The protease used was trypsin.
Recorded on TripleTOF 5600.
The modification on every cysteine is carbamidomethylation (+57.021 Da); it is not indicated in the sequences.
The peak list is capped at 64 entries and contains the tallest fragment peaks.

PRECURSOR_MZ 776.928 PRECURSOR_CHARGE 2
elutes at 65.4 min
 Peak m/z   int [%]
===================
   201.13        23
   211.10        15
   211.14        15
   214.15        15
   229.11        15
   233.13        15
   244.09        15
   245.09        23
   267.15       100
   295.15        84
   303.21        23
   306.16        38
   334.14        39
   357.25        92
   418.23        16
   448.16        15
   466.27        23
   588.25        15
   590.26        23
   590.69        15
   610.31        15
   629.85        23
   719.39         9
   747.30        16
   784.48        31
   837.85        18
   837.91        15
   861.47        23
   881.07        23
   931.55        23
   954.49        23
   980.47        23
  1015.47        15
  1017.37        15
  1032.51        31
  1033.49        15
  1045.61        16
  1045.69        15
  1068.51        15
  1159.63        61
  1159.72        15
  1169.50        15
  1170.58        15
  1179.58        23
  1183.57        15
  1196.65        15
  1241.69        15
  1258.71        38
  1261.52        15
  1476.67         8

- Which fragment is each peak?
  - 211.14: int PI
- 267.15: a2
- 295.15: b2
- 357.25: y3
- 629.85: y11++
- 784.48: y7
- 931.55: y8
- 1045.61: y9
- 1068.51: b9
- 1159.63: y10
- 1179.58: b10-NH3
- 1241.69: y11-NH3
- 1258.71: y11

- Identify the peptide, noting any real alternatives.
  FFVNNFDALKPIK (0.99)

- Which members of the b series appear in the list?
  b2 and b9.

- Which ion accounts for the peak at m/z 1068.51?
  The signal at m/z 1068.51 corresponds to b9, namely the first 9 residues (FFVNNFDAL), charge 1+.

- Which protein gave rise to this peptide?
  Collagen type VI alpha 6 chain (A0A8C7NLH4), residues 526 to 538 (shared; other genes: 5).

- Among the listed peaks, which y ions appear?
  y3, y7, y8, y9, y10 and y11.